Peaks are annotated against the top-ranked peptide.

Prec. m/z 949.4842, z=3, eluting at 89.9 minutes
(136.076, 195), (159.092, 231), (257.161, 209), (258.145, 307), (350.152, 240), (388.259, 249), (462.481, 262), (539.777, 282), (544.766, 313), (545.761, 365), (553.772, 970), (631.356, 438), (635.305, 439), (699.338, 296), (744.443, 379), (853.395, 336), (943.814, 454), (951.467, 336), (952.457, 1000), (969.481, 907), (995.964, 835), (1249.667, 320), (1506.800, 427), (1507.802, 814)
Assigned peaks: 388.259 is y3, 631.356 is y5, 744.443 is y6, 1249.667 is y10, 1506.800 is y13, 969.481 is b8, 553.772 is b9^2, 635.305 is b10^2, 699.338 is b12^2, 257.161 is y2-18, 258.145 is y2-17, 853.395 is b7-17, 951.467 is b8-18, 952.457 is b8-17, 544.766 is b9-18^2, 943.814 is precursor-17^3, 136.076 is imm Y, 159.092 is imm W
Candidates, best first:
1. QEAH(+57.02)FSLVHYAGTVDYNILGWLQK: less likely, 15%
2. (+57.02)-QEAHFSLVHYAGTVDYNILGWLQK: less likely, 10%
3. something unlisted: more likely than not, 75%
The site of the modification is ambiguous.
Measured neutral mass: 2845.431 Da

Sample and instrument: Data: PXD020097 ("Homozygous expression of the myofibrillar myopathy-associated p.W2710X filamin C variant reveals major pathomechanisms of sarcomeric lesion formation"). The analysed material came from Mus musculus. Conditions of this sample: material: soleus muscle fiber sarcoplasm, laser-microdissected; extract: tryptic digest. Proteins were subjected to digestion with trypsin. The peptides were measured on Q Exactive.